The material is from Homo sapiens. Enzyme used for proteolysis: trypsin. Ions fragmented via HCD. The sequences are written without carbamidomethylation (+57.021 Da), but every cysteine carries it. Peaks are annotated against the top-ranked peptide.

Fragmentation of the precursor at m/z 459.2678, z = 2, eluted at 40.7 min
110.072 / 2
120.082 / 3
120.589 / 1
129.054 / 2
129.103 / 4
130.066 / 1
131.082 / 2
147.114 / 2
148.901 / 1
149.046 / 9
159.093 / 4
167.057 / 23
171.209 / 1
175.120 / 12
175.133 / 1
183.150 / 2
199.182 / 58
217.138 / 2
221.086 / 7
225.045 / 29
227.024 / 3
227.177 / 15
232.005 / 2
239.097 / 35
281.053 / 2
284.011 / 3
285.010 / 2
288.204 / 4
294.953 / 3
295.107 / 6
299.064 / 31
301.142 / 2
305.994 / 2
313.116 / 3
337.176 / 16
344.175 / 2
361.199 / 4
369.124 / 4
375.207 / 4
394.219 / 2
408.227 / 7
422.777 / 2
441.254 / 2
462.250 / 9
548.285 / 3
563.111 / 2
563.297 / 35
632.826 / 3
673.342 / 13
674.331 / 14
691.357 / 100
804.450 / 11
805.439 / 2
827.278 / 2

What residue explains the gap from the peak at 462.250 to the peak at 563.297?
The distance between the peaks is 101.047, which fits the residue mass of threonine (T), 101.048.

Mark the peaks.
175.120 is y1; 361.199 is y2; 462.250 is y3; 563.297 is y4; 691.357 is y5; 804.450 is y6; 227.177 is b2; 344.175 is y2-NH3; 673.342 is y5-H2O; 674.331 is y5-NH3; 337.176 is y5-H2O(2+); 199.182 is a2; 159.093 is immonium W

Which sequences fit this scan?
LIQTTWR
Match confidence: 99%

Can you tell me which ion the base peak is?
m/z 691.357: y5, the last 5 residues (QTTWR), charge 1+.

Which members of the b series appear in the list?
b2.

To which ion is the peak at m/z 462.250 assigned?
The peak at m/z 462.250 comes from y3, that is, the last 3 residues (TWR), charge 1+.

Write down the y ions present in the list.
y1, y2, y3, y4, y5 and y6.